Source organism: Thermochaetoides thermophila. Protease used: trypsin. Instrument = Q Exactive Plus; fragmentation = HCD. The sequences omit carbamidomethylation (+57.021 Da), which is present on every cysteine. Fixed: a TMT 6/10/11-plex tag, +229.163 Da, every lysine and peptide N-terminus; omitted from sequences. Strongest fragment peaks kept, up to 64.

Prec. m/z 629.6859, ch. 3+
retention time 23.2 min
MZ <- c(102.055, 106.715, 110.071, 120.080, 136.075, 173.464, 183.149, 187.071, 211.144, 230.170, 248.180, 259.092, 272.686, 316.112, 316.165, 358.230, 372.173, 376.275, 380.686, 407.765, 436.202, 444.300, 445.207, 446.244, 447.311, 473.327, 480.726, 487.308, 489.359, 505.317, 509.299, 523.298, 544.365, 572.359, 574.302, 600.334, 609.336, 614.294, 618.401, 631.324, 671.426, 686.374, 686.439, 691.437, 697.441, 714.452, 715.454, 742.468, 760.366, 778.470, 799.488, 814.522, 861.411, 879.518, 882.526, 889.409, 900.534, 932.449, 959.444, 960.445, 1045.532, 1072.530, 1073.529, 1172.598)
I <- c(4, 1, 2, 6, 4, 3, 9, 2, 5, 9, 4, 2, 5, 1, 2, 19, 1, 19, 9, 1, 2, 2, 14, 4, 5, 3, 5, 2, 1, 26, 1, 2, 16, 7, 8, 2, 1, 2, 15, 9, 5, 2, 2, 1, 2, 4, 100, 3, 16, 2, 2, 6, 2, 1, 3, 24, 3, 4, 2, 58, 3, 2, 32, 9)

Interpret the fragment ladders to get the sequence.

With a charge of 3+, the precursor at m/z 629.6859 amounts to 1886.036 Da as a neutral molecule.

Reading from the C-terminal end, the y series starts at water plus a proton (19.018):
y1 376.275: +357.257 = K(+229.16)
y2 505.317: +129.042 = E
y3 618.401: +113.084 = L/I
y4 715.454: +97.053 = P
y5 814.522: +99.068 = V
MH+ exceeds the last y ion by 1072.52, corresponding to a gap that this step does not resolve

With a proton (1.007) as the starting point, the b ladder from the N-terminus reads:
b2 446.244: +445.237 = tentatively D + T, or E + S, after taking off the terminal +229.16, order unknown
b3 574.302: +128.058 = Q
b4 631.324: +57.022 = G
b5 760.366: +129.042 = E
b6 889.409: +129.043 = E
b7 960.445: +71.036 = A
b8 1073.529: +113.084 = L/I
b9 1172.598: +99.069 = V

The steps fix [gap 445.237]QGEEALVPLEK, where a mass stands for residues that they leave open. Any L could be I.

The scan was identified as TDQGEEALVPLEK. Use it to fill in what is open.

The gap of 445.237 is [TMT6plex]-TD, calculated 445.238.
Calculated mass 1886.040 Da; observed 1886.036 Da.

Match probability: 99%
Annotation:
715.454: y4
960.445: b7
1073.529: b8
505.317: y2
889.409: b6
376.275: y1
358.230: y4++
760.366: b5
618.401: y3
1172.598: b9
230.170: tag ion
631.324: b4
183.149: internal-PL-CO
574.302: b3
814.522: y5
211.144: internal-PL
446.244: b2
102.055: immonium E
932.449: a7
1045.532: a8
487.308: y2-H2O
187.071: internal-GE
697.441: y4-H2O
259.092: internal-EE
614.294: b4-NH3
861.411: a6
407.765: y5++
316.112: internal-GEE